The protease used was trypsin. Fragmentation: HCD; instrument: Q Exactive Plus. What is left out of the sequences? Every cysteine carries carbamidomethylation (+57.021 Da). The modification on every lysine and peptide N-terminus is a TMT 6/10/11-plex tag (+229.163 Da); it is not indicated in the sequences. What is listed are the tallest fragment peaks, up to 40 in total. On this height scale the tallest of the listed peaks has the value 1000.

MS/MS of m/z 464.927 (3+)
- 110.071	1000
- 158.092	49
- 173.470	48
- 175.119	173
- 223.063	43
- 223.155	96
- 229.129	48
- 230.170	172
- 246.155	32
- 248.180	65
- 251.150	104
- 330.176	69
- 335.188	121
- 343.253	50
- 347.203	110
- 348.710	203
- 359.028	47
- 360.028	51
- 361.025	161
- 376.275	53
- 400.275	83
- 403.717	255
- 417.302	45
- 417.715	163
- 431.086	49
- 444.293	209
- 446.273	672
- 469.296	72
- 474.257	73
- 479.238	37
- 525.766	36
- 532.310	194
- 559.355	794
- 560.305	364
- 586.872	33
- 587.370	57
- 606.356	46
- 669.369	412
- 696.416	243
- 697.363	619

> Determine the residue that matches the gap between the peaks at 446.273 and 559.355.
The separation is 113.082, consistent with leucine or isoleucine (L/I) at residue mass 113.084.

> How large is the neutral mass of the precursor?
The expression (m/z − 1.00728) × 3 evaluates to 1391.759 Da.

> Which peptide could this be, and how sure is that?
LGCHHLVTAR (0.99)

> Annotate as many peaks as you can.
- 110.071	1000 [imm. H]
- 158.092	49 [y1-NH3]
- 173.470	48 [?]
- 175.119	173 [y1]
- 223.063	43 [?]
- 223.155	96 [internal HL-CO]
- 229.129	48 [y2-NH3]
- 230.170	172 [intact tag]
- 246.155	32 [y2]
- 248.180	65 [?]
- 251.150	104 [internal HL]
- 330.176	69 [y3-NH3]
- 335.188	121 [?]
- 343.253	50 [b1]
- 347.203	110 [y3]
- 348.710	203 [y6++]
- 359.028	47 [?]
- 360.028	51 [?]
- 361.025	161 [?]
- 376.275	53 [?]
- 400.275	83 [b2]
- 403.717	255 [?]
- 417.302	45 [?]
- 417.715	163 [b5++]
- 431.086	49 [?]
- 444.293	209 [?]
- 446.273	672 [y4]
- 469.296	72 [?]
- 474.257	73 [b6++]
- 479.238	37 [?]
- 525.766	36 [y9++]
- 532.310	194 [a3]
- 559.355	794 [y5]
- 560.305	364 [b3]
- 586.872	33 [?]
- 587.370	57 [?]
- 606.356	46 [?]
- 669.369	412 [a4]
- 696.416	243 [y6]
- 697.363	619 [b4]